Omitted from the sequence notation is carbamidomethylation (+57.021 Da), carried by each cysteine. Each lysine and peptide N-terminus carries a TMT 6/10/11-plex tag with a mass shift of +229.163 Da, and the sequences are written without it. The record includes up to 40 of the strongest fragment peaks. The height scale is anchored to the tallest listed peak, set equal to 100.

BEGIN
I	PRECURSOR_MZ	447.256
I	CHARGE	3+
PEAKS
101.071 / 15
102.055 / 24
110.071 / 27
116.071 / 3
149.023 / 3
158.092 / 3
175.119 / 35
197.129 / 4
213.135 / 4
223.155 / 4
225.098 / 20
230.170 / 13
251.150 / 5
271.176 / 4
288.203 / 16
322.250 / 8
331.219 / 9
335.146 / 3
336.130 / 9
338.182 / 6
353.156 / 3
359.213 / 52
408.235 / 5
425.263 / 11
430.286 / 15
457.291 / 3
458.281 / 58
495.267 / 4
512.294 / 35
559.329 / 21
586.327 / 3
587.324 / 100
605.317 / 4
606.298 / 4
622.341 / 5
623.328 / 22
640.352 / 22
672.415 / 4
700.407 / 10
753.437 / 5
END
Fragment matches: y1 +R (175.12) | y2 +L (288.20) | y3 +H (425.26) | y3²⁺ (213.14) | y4 +S (512.29) | y5 +Q (640.35) | y6 +I (753.44) | b1 +E (359.21) | b2 +V (458.28) | b3 +E (587.32) | b4 +I (700.41) | y1-NH3 (158.09) | y2-NH3 (271.18) | y3-NH3 (408.24) | y4-NH3 (495.27) | y5-H2O (622.34) | y5-NH3 (623.33) | a1 (331.22) | a2 (430.29) | a3 (559.33) | a4 (672.42) | HL-CO internal (223.16) | SH internal (225.10) | HL internal (251.15) | QSH-H2O internal (335.15) | SHL internal (338.18) | QSH internal (353.16) | imm Q (101.07) | imm E (102.06) | imm H (110.07) | whole tag (230.17)
Best candidate: EVEIQSHLR
Estimated probability: 0.99
Molecular formula: C55[13C]4H99N16[15N]O18
Backbone bonds with an ion: 8 of 8
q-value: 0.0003
Protein match: Aurora kinase A (AURKA, O14965)
Position in protein: 181-189
Organism: Homo sapiens
Order not fixed by the main ion series: none

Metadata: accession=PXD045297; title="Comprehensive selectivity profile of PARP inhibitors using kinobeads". Source species: Homo sapiens. Sample conditions: material: lysate mix of HEK293, K-562, HepG2 cells and placenta; method: kinobeads pull-down, TMT labelled. Proteins were proteolysed with trypsin.